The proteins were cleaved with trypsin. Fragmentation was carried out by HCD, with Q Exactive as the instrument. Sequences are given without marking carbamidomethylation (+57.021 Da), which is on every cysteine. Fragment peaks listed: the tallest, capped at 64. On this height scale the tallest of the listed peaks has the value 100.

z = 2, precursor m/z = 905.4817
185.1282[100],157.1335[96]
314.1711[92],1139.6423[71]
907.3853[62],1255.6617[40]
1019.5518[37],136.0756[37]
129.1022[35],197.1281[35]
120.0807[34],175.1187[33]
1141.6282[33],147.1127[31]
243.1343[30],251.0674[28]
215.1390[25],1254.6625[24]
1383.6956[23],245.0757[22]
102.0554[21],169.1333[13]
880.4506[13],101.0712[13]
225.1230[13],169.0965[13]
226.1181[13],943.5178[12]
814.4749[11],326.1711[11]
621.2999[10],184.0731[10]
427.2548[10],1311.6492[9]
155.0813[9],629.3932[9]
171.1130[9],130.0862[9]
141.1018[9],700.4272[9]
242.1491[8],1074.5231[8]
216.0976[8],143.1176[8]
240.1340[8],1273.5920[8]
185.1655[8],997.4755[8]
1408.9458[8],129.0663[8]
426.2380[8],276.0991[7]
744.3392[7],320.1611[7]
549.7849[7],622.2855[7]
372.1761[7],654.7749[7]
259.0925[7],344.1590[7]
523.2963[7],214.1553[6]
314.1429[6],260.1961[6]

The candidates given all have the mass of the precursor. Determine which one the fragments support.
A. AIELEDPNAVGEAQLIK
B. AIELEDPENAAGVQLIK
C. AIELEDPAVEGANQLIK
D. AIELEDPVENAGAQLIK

Answer: D (AIELEDPVENAGAQLIK).

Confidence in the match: 99%
Fragment assignments:
mz,ion
185.1282,b2
157.1335,a2
314.1711,b3
1139.6423,y11
129.1022,y1-H2O
147.1127,y1
1254.6625,y12
1383.6956,y13
102.0554,immonium E
101.0712,immonium Q
943.5178,y9
814.4749,y8
326.1711,int(PVE)
427.2548,b4
629.3932,y6
130.0862,y1-NH3
700.4272,y7
372.1761,int(ELE)
314.1429,int(NAGA)
260.1961,y2